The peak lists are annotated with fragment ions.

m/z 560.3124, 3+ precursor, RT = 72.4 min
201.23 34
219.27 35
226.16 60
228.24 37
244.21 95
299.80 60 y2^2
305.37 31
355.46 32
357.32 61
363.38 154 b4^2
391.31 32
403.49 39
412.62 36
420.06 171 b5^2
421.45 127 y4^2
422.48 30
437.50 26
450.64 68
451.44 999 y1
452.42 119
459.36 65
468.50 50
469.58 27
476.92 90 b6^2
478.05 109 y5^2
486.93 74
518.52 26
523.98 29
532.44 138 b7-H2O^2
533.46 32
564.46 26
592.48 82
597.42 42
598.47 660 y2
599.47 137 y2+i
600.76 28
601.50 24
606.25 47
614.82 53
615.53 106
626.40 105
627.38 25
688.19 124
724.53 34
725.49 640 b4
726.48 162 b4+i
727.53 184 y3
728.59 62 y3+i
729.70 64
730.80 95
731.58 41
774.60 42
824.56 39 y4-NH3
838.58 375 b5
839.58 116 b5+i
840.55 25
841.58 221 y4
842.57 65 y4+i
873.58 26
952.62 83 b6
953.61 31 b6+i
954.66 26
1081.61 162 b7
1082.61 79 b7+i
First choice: [+304.2054]-FADSLNEFK[+304.2054]
ID confidence: secure, 99%
Modified residues: an iTRAQ 8-plex tag on the N-terminus and an iTRAQ 8-plex tag on K9
Chemical formula: C63[13C]14H119N17[15N]2O22
Theoretical neutral mass: 1677.9187 Da
Bonds covered: 5 of 8
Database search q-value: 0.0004
Measured neutral mass: 1677.915 Da

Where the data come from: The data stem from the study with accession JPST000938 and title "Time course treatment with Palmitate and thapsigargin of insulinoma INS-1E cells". Taxon: Rattus rattus. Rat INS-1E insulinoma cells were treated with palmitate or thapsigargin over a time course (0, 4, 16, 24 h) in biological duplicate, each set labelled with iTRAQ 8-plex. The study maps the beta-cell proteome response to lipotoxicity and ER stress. Experimental condition: material: INS-1E insulinoma cells; strain: INS-1E. Cleavage enzyme: trypsin. Acquisition details: instrument LTQ Orbitrap Velos, fragmentation CID. Expect fragment mass errors of up to 0.5 m/z.